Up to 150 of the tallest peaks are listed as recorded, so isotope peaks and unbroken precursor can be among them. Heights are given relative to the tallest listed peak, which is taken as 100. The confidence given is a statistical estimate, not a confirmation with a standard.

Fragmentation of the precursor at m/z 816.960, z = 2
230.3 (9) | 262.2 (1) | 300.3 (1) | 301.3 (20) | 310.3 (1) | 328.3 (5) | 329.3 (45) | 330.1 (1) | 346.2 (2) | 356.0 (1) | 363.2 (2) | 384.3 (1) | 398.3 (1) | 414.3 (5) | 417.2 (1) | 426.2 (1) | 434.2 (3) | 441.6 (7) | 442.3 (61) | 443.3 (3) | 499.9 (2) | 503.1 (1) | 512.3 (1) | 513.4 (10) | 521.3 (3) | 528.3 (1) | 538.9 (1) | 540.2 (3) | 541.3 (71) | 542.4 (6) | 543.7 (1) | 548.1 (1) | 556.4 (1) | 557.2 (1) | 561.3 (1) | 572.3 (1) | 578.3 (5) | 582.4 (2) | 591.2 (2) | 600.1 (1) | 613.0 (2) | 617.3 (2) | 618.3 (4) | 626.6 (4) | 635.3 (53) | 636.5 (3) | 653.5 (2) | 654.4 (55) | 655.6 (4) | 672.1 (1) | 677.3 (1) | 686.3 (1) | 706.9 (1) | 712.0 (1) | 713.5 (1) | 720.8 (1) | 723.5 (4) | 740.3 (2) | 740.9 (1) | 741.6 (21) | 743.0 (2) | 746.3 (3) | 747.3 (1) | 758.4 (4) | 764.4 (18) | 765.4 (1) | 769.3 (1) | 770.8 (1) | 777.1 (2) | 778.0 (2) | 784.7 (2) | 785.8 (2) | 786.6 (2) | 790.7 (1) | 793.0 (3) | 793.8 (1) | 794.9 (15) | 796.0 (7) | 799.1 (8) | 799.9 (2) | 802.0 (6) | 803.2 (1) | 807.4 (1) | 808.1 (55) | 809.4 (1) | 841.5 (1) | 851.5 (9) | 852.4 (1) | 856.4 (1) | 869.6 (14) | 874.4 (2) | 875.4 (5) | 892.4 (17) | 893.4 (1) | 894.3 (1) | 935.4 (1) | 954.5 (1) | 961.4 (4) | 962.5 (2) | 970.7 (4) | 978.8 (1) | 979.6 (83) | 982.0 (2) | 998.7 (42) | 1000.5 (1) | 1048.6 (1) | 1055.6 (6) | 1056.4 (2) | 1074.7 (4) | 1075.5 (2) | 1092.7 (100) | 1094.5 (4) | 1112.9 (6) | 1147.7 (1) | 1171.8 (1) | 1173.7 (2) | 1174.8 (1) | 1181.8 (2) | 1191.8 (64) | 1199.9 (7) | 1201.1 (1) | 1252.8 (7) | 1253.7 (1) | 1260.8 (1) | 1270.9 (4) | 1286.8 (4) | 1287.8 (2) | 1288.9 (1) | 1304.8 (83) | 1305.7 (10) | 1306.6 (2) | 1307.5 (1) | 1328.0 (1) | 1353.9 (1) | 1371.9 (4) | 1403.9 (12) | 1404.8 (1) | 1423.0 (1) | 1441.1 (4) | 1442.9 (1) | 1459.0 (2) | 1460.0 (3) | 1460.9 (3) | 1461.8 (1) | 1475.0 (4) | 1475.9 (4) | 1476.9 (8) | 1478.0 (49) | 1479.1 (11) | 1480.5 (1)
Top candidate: [TMT6plex]-VLVLSQEGGSATSR [secure, 99%]
Theoretical neutral mass: 1631.9045 Da; Explained intensity: 79%; Cleavages seen: 13 of 13; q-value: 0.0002; From protein: CCT-theta (PAPYR_2880, A0ABQ8UNA1)
Fragment ions:
1092.7 → y_11
979.6 → y_10
1304.8 → y_13
541.3 → b_3
1191.8 → y_12
442.3 → b_2
654.4 → b_4
808.1 → precursor-H2O++
635.3 → y_7
329.3 → b_1
998.7 → b_7
741.6 → b_5
301.3 → a_1
764.4 → y_8
892.4 → y_9
869.6 → b_6
1305.7 → y_13 13C
513.4 → a_3
851.5 → b_6-H2O
1252.8 → b_11-H2O
1199.9 → b_10
1055.6 → b_8
1112.9 → b_9
542.4 → b_3 13C
875.4 → y_9-NH3
414.3 → a_2
578.3 → y_6
1270.9 → b_11
655.6 → b_4 13C
961.4 → y_10-H2O
970.7 → a_7
1286.8 → y_13-H2O
1371.9 → b_12
723.5 → b_5-H2O
1094.5 → b_9-H2O
618.3 → y_7-NH3
626.6 → a_4
1074.7 → y_11-H2O
434.2 → y_4
521.3 → y_5
1460.0 → b_13 13C
443.3 → b_2 13C
746.3 → y_8-H2O
1173.7 → y_12-H2O
1459.0 → b_13
363.2 → y_3
346.2 → y_3-NH3
874.4 → y_9-H2O
1181.8 → b_10-H2O
962.5 → y_10-H2O 13C
1075.5 → y_11-H2O 13C
1287.8 → y_13-H2O 13C
765.4 → y_8 13C
747.3 → y_8-H2O 13C
1174.8 → y_12-H2O 13C
1253.7 → b_11-H2O 13C
852.4 → b_6-H2O 13C
893.4 → y_9 13C

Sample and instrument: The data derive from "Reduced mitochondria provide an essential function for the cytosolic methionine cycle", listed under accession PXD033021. Taxon: Paratrimastix pyriformis. The sample: material: cells; tmt channels: differential centrifugation subcellular fractions (LOPIT). Protein cleavage by trypsin. Instrument: Orbitrap Fusion; fragmentation: CID. Fragment tolerance: 0.5 m/z.